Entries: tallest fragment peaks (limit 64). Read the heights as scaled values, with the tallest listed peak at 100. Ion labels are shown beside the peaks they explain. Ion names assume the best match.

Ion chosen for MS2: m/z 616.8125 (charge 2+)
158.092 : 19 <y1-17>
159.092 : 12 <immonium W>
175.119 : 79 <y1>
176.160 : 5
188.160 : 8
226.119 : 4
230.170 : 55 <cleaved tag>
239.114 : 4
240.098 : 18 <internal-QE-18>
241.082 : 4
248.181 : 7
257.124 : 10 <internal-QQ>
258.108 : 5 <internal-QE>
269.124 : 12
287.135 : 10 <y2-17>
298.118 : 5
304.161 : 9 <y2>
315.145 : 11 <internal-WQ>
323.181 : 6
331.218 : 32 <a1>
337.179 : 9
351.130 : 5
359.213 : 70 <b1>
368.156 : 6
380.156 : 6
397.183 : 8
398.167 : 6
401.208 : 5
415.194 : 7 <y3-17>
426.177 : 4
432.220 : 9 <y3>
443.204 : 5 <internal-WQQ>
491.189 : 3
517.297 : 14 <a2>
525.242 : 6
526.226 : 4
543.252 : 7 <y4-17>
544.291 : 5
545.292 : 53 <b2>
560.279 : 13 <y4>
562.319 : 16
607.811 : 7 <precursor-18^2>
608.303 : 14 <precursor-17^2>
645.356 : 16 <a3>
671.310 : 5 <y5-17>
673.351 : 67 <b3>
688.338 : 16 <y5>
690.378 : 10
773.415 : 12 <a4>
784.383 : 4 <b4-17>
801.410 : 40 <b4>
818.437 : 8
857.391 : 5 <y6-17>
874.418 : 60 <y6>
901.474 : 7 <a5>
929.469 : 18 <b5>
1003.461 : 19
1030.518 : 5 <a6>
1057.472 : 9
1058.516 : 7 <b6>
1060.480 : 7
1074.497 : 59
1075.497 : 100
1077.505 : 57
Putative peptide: [TMT6plex]-EWQQQER
Assignment confidence: firm, 99%
Next best: none
Molecular formula: C50[13C]4H82N15[15N]O17
Theoretical neutral mass: 1231.6148 Da
Precursor mass error: -3.6 ppm
Explained intensity: 64%
Backbone bonds with an ion: 6 of 6
Measured neutral mass: 1231.610 Da

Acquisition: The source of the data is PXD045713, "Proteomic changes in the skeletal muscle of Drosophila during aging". The sample was sourced from Drosophila melanogaster. Sample details: run type: fraction series; strain: w1118; material: thorax (skeletal muscle), male; mixed conditions: age 1 week and 8 weeks; fraction: 3. Peptides were generated by digestion with trypsin. Fragmentation: HCD; instrument: Orbitrap Fusion.